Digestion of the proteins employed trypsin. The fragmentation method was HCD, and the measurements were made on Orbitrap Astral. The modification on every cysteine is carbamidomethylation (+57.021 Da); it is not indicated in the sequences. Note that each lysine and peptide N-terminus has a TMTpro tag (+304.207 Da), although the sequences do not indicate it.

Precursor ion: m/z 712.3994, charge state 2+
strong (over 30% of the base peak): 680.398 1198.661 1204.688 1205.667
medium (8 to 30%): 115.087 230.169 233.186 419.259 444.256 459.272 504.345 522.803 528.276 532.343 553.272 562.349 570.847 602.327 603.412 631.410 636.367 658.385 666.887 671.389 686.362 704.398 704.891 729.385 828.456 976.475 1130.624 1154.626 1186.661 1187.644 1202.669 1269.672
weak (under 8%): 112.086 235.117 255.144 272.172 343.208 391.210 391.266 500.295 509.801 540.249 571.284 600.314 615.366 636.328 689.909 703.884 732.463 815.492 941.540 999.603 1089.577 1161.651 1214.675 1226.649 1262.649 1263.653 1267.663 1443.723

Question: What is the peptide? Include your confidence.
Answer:
* NLVTM[Oxidation]TTAPR	0.99

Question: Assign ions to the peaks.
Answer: 272.172 = y2, 343.208 = y3, 444.256 = y4, 419.259 = b1, 532.343 = b2, 631.410 = b3, 732.463 = b4, 255.144 = y2-NH3, 528.276 = y5-NH3, 828.456 = y8-CH4SO, 941.540 = y9-CH4SO, 815.492 = b5-CH4SO, 391.266 = a1, 504.345 = a2, 603.412 = a3, 680.398 = precursor-CH4SO++, 703.884 = precursor-NH3++, 112.086 = R-NH3 immonium

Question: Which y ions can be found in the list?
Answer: y2, y3 and y4.

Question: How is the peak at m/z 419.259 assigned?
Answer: That peak, m/z 419.259, is b1: the first residue (N), charge 1+.

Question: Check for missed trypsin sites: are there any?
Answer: None present.